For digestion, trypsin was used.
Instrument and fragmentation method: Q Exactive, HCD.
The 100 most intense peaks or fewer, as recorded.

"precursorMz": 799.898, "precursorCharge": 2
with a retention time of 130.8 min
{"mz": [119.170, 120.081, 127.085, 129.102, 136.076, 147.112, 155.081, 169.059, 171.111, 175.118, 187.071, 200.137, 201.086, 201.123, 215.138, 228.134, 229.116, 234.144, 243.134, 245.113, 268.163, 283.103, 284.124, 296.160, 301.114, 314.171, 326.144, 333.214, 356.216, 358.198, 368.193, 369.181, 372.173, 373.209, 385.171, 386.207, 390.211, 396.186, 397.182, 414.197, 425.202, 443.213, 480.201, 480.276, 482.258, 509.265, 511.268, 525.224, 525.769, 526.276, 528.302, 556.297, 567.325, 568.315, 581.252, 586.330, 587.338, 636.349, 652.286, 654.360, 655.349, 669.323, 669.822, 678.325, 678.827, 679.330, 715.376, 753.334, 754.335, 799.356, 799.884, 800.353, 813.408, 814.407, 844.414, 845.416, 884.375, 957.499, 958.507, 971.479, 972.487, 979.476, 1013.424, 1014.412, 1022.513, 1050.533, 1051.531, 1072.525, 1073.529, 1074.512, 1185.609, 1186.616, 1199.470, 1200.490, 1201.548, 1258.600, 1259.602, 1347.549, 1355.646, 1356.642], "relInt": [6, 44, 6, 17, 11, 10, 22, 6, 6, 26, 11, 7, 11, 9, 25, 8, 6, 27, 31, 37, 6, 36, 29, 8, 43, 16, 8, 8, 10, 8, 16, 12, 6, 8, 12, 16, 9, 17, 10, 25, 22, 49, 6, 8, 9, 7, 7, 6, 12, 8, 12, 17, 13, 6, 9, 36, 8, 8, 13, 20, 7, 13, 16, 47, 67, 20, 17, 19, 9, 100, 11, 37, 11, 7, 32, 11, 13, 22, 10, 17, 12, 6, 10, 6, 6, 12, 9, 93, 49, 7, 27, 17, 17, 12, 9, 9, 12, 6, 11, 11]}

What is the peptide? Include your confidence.
EGNLIDIEEPVSQR
Chance of being right: 90%

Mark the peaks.
1072.525: y9
1073.529: y9+i
301.114: b3
283.103: b3-H2O
586.330: y5
844.414: y7
1185.609: y10
175.118: y1
414.197: b4
957.499: y8
715.376: y6
1186.616: y10+i
396.186: b4-H2O
845.416: y7+i
187.071: b2
958.507: y8+i
390.211: y3
587.338: y5+i
568.315: y5-H2O
372.173: internal IEE
169.059: b2-H2O

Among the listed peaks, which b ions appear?
b2, b3 and b4.

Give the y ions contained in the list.
y1, y3, y5, y6, y7, y8, y9 and y10.